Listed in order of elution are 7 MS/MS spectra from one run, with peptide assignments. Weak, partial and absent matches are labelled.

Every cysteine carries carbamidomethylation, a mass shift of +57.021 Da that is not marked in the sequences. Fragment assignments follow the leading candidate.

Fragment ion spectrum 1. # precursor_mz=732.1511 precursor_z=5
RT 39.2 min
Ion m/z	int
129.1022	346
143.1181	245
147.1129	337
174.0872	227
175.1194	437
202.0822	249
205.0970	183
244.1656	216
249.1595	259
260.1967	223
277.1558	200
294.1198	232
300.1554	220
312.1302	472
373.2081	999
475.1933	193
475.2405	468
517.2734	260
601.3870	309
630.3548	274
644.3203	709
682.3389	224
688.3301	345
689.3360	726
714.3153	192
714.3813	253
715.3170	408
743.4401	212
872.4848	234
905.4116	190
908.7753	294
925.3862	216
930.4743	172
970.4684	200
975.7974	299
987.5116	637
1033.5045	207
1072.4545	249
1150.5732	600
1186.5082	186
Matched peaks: 147.11 y1 +K; 260.20 y2 +L; 905.41 y7; 1033.50 y8 +K; 908.78 y24³⁺; 975.80 y27³⁺ +GGS; 202.08 b2 +NS; 129.10 y1-H2O; 174.09 a2
Leading candidate: NSGSSQGLGGSPGSHSHTTMANKVETLKEEEEELK selected as M+1
ID confidence: 0.60
Other possibilities: none close

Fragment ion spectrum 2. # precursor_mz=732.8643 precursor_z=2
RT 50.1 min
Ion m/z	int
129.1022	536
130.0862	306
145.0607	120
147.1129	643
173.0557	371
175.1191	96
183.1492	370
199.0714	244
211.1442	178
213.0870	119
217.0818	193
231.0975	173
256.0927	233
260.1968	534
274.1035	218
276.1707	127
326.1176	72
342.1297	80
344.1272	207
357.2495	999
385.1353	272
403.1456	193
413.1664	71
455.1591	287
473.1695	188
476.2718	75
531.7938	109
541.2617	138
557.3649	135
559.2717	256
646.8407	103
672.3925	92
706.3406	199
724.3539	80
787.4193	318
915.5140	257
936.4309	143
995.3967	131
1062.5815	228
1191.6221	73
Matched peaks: 147.11 y1 +K; 260.20 y2 +I; 357.25 y3 +P; 557.36 y5 +SL; 672.39 y6 +D; 787.42 y7 +D; 915.51 y8 +K; 1062.58 y9 +F; 531.79 y9²⁺; 1191.62 y10 +E; 646.84 y11²⁺ +T; 173.06 b1 +(+43.01)-E; 274.10 b2 +T; 403.15 b3 +E; 995.40 b8; 129.10 y1-H2O; 130.09 y1-NH3; 256.09 b2-H2O; 385.14 b3-H2O; 145.06 a1; 724.35 p-NH3²⁺; 183.15 internal LP-CO; 211.14 internal LP; 213.09 internal TE-H2O; 231.10 internal TE; 276.17 internal FK
Leading candidate: (+43.01)-ETEFKDDSLPIK
ID confidence: 0.99
Other possibilities: none close
Modified residues: carbamylation on the N-terminus
Elemental formula: C64H101N15O24
Taxon: Homo sapiens
Residues the ladder does not order: none

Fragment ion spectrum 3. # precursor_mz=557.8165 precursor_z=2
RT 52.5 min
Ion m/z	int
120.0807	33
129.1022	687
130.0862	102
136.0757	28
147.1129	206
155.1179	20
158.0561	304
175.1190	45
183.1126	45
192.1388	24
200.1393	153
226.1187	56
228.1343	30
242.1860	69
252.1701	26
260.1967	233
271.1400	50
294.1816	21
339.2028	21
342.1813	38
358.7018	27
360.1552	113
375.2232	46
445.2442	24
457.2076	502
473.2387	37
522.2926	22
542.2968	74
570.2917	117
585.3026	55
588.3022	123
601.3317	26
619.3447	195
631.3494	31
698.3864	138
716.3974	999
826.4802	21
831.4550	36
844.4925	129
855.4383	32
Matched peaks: 147.11 y1 +K; 260.20 y2 +L; 375.22 y3 +D; 522.29 y4 +F; 619.34 y5 +P; 716.40 y6 +P; 358.70 y6²⁺; 844.49 y7 +K; 158.06 b1 +(+43.01)-N; 271.14 b2 +I; 855.44 b7; 129.10 y1-H2O; 130.09 y1-NH3; 242.19 y2-H2O; 601.33 y5-H2O; 698.39 y6-H2O; 826.48 y7-H2O; 342.18 internal PPF; 360.16 internal PFD; 457.21 internal PPFD; 473.24 internal PFDL; 570.29 internal PPFDL; 120.08 Imm-F
Leading candidate: (+43.01)-NIKPPFDLK
ID confidence: 0.99
Other possibilities: none close
Modified residues: carbamylation on the N-terminus
Elemental formula: C52H83N13O14
Taxon: Homo sapiens
Residues the ladder does not order: none

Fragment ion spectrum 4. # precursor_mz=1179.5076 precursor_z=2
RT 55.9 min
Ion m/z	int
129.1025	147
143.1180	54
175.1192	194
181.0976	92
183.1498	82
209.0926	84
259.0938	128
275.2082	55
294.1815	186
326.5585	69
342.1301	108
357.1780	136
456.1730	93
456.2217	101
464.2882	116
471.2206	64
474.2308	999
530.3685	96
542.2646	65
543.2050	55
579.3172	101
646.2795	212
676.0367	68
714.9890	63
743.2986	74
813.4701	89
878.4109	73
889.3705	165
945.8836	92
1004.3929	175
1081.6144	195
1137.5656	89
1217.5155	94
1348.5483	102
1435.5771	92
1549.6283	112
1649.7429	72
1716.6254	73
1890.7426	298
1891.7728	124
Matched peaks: 175.12 y1 +R; 474.23 y4 +PSD; 646.28 y6 +GD; 889.37 y8 +QD; 1004.39 y9 +D; 1217.52 y11 +NV; 1348.55 y12 +M; 1435.58 y13 +S; 1549.63 y14 +N; 1890.74 y17 +PED; 945.88 y17²⁺; 456.22 y4-H2O; 743.30 y7-H2O; 129.10 a1; 342.13 internal PED; 456.17 internal PEDN; 543.21 internal PEDNS
Leading candidate: (+43.01)-LTPLPEDNSMNVDQDGDPSDR
ID confidence: 0.99
Other possibilities: none close
Modified residues: carbamylation on the N-terminus
Elemental formula: C94H148N28O41S
Taxon: Homo sapiens
Residues the ladder does not order: L1-L4, P5-D7, N11-V12, Q14-D15, G16-D17, P18-D20

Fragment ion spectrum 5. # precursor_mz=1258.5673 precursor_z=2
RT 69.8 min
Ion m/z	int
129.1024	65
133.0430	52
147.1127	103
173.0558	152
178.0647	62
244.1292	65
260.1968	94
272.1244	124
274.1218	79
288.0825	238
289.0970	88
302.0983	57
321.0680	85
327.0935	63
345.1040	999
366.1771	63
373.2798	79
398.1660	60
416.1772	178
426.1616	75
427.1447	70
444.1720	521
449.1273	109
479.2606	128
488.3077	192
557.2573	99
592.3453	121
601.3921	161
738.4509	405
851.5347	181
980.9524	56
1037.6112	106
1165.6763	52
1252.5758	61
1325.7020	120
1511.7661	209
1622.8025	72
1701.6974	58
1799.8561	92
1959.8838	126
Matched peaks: 147.11 y1 +K; 260.20 y2 +I; 373.28 y3 +L; 488.31 y4 +D; 601.39 y5 +L; 738.45 y6 +H; 851.53 y7 +L; 1037.61 y8 +W; 1165.68 y9 +Q; 1325.70 y10 +C; 1511.77 y12 +GE; 1799.86 y14 +CQ; 1959.88 y15 +C; 173.06 b1 +(+43.01)-E; 288.08 b2 +D; 345.10 b3 +G; 444.17 b4 +V; 557.26 b5 +L; 129.10 y1-H2O; 1622.80 y13-NH3; 327.09 b3-H2O; 426.16 b4-H2O; 416.18 a4; 272.12 internal DGV; 274.12 internal LC; 289.10 internal CQ; 321.07 internal CC; 366.18 internal HLD; 449.13 internal CCQ; 479.26 internal LHLD; 133.04 Imm-C(cam)
Leading candidate: (+43.01)-EDGVLCCQGECQWLHLDLIK
ID confidence: 0.99
Other possibilities: none close
Modified residues: carbamylation on the N-terminus
Elemental formula: C106H166N30O35S3
Taxon: Homo sapiens
Residues the ladder does not order: C7-Q8, G9-E10

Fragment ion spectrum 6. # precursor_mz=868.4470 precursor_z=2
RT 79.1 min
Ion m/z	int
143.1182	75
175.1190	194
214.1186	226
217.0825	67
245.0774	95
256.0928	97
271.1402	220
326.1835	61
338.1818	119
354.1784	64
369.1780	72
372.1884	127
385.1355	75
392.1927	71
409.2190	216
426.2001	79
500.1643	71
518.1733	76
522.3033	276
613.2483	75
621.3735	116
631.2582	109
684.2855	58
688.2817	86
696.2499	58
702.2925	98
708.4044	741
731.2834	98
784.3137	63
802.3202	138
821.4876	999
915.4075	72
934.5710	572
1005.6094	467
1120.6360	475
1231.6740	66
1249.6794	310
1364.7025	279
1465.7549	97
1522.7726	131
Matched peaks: 175.12 y1 +R; 338.18 y2 +Y; 409.22 y3 +A; 522.30 y4 +L; 621.37 y5 +V; 708.40 y6 +S; 821.49 y7 +I; 934.57 y8 +I; 1005.61 y9 +A; 1120.64 y10 +D; 1249.68 y11 +E; 1364.70 y12 +D; 1465.75 y13 +T; 1522.77 y14 +G; 214.12 b2 +(+43.01)-GL; 271.14 b3 +G; 372.19 b4 +T; 731.28 b7 +DED; 802.32 b8 +A; 915.41 b9 +I; 392.19 y3-NH3; 1231.67 y11-H2O; 354.18 b4-H2O; 784.31 b8-H2O; 217.08 internal TD; 245.08 internal DE
Leading candidate: (+43.01)-GLGTDEDAIISVLAYR
ID confidence: 0.99
Other possibilities: none close
Modified residues: carbamylation on the N-terminus
Elemental formula: C75H122N20O27
Taxon: Homo sapiens
Residues the ladder does not order: G1-L2

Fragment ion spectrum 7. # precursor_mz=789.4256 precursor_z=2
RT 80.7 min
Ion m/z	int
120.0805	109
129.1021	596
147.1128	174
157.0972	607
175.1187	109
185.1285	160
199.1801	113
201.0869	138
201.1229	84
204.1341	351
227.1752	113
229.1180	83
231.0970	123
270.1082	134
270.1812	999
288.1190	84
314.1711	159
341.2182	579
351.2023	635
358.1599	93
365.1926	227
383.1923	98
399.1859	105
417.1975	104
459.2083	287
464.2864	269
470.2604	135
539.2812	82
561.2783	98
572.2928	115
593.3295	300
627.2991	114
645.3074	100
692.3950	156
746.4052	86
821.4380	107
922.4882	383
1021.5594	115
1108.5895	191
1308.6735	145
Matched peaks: 147.11 y1 +K; 204.13 y2 +G; 351.20 y3 +F; 464.29 y4 +I; 593.33 y5 +E; 692.40 y6 +V; 821.44 y7 +E; 922.49 y8 +T; 1021.56 y9 +V; 1108.59 y10 +S; 1308.67 y12 +AE; 157.10 b1 +(+43.01)-L; 270.18 b2 +L; 341.22 b3 +A; 470.26 b4 +E; 539.28 b5-H2O; 129.10 a1; 185.13 internal LA; 201.09 internal AE; 201.12 internal VT; 229.12 internal EV; 231.10 internal TE; 270.11 internal AES-H2O; 288.12 internal AES; 314.17 internal LAE; 358.16 internal EVE; 417.20 internal ESVT; 459.21 internal TEVE; 120.08 Imm-F
Leading candidate: (+43.01)-LLAESVTEVEIFGK
ID confidence: 0.99
Other possibilities: none close
Modified residues: carbamylation on the N-terminus
Elemental formula: C71H116N16O24
Taxon: Homo sapiens
Residues the ladder does not order: none

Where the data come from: Source species: Homo sapiens. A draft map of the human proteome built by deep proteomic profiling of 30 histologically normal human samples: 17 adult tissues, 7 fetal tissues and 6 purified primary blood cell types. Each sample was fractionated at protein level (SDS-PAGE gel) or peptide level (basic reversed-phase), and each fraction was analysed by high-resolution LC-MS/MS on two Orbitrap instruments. The sample: clinical group: histologically normal; time: adult; material: CD4+ T cells; extract: basic reversed-phase peptide fractionation; method: basic reversed-phase fractionation, LTQ Orbitrap Elite; fraction: 22. For digestion, trypsin was used. Fragmented using HCD.